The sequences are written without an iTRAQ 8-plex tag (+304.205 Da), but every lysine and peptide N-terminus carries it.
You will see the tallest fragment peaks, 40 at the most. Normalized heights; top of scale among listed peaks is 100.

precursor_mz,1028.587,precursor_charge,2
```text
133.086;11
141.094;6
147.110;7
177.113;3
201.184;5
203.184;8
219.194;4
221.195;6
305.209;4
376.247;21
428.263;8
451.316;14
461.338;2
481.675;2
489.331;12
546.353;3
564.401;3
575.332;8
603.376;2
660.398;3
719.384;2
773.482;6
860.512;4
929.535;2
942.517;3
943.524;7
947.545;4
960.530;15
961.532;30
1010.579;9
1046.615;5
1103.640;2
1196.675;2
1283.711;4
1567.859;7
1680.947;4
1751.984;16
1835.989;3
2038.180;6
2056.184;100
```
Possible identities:
1. AIGGGLSSVGGGSSTIK (prob. 99%)
Mods: only the fixed ones
Molecular formula: C74[13C]14H154N24[15N]2O29
Monoisotopic mass: 2055.1785 Da
Share of listed intensity explained: 58%
Bonds covered: 12 of 16
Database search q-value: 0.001
Precursor neutral mass: 2055.159 Da
Stretches of unproven order: G11-T15
Labelled peaks: 2056.184 (p); 376.247 (b1); 451.316 (y1); 489.331 (b2); 1010.579 (y8); 1567.859 (y15); 773.482 (b6); 1046.615 (b9); 947.545 (b8); 1680.947 (y16); 1283.711 (y11); 860.512 (b7); 660.398 (b5); 546.353 (b3); 564.401 (y2); 929.535 (b8-H2O); 461.338 (a2); 603.376 (b4); 1103.640 (b10); 1196.675 (y10)

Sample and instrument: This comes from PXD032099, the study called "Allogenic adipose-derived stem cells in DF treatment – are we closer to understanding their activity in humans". In terms of species, the sample is from Homo sapiens. Conditions of this sample: material: wound scraping; clinical group: neuropathic diabetic foot ulcer. The peptides result from digestion with trypsin. Spectra from Q Exactive. Fragments with a clear isotope pattern were recalculated as singly charged ions.